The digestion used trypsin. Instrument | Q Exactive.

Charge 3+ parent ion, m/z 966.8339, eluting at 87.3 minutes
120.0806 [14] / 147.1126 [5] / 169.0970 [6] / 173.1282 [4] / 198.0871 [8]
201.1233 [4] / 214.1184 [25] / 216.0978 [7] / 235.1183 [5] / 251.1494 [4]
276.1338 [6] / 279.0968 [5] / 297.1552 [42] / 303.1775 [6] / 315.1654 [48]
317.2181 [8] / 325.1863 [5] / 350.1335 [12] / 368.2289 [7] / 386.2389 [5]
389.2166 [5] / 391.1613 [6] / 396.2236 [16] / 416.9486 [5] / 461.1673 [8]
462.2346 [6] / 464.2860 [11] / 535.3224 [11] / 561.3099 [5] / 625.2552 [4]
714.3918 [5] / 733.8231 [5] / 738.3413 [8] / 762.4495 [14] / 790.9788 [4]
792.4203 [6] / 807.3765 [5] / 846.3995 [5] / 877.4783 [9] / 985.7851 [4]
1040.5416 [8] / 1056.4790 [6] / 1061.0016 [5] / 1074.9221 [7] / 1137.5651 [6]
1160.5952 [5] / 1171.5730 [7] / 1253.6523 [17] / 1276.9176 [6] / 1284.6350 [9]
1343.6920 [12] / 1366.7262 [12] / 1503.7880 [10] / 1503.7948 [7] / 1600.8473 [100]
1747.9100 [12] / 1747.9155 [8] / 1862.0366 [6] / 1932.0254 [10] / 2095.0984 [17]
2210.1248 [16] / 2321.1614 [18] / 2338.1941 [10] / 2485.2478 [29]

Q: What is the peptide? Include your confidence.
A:
* VNTVFQDYALFPHLNVYDNIAFGLK - very strong

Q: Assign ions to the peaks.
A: 120.0806: imm(F); 147.1126: y1; 173.1282: internal TV-CO; 198.0871: internal NT-H2O; 201.1233: internal TV; 214.1184: b2; 216.0978: internal NT; 235.1183: internal PH; 251.1494: internal HL; 276.1338: internal FQ; 279.0968: internal DY; 297.1552: b3-H2O; 315.1654: b3; 317.2181: y3; 350.1335: internal DYA; 389.2166: internal IAFG; 391.1613: internal FQD; 396.2236: b4-H2O; 462.2346: internal NTVF; 464.2860: y4; 535.3224: y5; 561.3099: internal PHLNV; 762.4495: y7; 792.4203: y14-NH3++; 877.4783: y8; 1040.5416: y9; 1160.5952: y20-H2O++; 1253.6523: y11; 1366.7262: y12; 1503.7948: y13; 1600.8473: y14; 1747.9155: y15; 1932.0254: y17; 2095.0984: y18; 2210.1248: y19; 2321.1614: y20-NH3; 2338.1941: y20; 2485.2478: y21

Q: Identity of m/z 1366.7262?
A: m/z 1366.7262 represents y12, namely the last 12 residues (LNVYDNIAFGLK), charge 1+.

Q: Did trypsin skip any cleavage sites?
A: No.

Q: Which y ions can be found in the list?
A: y1, y3, y4, y5, y7, y8, y9, y11, y12, y13, y14, y15, y17, y18, y19, y20 and y21.

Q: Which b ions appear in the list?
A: b2 and b3.